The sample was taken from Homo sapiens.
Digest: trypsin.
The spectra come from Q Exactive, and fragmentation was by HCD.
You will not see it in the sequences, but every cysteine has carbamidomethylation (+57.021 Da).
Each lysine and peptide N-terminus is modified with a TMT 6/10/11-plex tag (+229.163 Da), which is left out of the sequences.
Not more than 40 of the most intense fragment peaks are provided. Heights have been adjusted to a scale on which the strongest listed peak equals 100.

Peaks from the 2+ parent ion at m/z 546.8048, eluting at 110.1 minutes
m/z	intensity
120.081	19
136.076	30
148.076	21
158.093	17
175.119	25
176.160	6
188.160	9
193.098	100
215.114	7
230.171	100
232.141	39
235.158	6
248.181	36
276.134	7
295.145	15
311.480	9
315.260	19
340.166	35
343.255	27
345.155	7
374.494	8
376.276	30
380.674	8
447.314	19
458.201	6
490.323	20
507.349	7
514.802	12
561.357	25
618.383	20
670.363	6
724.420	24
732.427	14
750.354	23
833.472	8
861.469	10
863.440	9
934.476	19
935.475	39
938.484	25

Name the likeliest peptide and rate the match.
{"IFQNEGR": "99%"}

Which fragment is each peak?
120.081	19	imm F
136.076	30	?
148.076	21	?
158.093	17	y_1-17
175.119	25	y_1
176.160	6	?
188.160	9	?
193.098	100	?
215.114	7	y_2-17
230.171	100	tag ion
232.141	39	y_2
235.158	6	?
248.181	36	?
276.134	7	?
295.145	15	?
311.480	9	?
315.260	19	a_1
340.166	35	?
343.255	27	b_1
345.155	7	?
374.494	8	?
376.276	30	?
380.674	8	?
447.314	19	?
458.201	6	y_4-17
490.323	20	b_2
507.349	7	?
514.802	12	?
561.357	25	?
618.383	20	b_3
670.363	6	?
724.420	24	?
732.427	14	b_4
750.354	23	y_6
833.472	8	a_5
861.469	10	b_5
863.440	9	?
934.476	19	?
935.475	39	?
938.484	25	?

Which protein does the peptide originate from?
Peroxisomal carnitine O-octanoyltransferase (CROT, Q9UKG9), residues 346 to 352.